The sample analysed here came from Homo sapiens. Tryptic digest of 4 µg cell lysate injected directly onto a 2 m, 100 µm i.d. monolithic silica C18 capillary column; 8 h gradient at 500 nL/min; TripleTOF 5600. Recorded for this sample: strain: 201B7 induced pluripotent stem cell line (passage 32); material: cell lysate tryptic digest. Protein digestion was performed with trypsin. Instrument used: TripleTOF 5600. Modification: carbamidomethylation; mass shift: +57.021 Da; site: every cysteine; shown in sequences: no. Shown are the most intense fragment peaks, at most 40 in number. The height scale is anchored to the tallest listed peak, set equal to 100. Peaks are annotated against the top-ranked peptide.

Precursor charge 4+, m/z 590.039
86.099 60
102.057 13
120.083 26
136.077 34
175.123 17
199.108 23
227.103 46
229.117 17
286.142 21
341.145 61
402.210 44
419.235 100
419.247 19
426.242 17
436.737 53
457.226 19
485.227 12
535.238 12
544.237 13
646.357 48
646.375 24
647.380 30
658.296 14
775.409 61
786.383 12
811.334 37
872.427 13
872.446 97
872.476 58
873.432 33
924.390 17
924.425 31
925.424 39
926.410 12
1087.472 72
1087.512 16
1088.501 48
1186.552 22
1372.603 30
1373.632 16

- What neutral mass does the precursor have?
  From (m/z − 1.00728) × 4 we get 2356.127 Da.

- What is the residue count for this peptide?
  20 residues in total.

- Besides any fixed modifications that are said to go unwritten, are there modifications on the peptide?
  None to report.

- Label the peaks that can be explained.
  419.24 y(3), 1087.47 b(9), 341.15 int PEN, 775.41 y(6), 86.10 imm. L/I, 872.48 y(7), 436.74 y(7)^2+, 227.10 int PE, 402.21 y(3)-17, 811.33 b(7), 136.08 imm. Y, 924.43 b(8), 1372.60 b(12), 120.08 imm. F, 646.38 y(5), 199.11 int PE-28, 1186.55 b(10), 229.12 int DL, 658.30 b(11)^2+, 544.24 b(9)^2+, 535.24 b(9)-18^2+

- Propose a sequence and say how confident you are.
  FEAHPNDLYVEGLPENIPFR (confident, 99%)

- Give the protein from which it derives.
  General transcription factor II-I (GTF2I, P78347), residues 495 to 514.

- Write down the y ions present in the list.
  y3, y5, y6 and y7.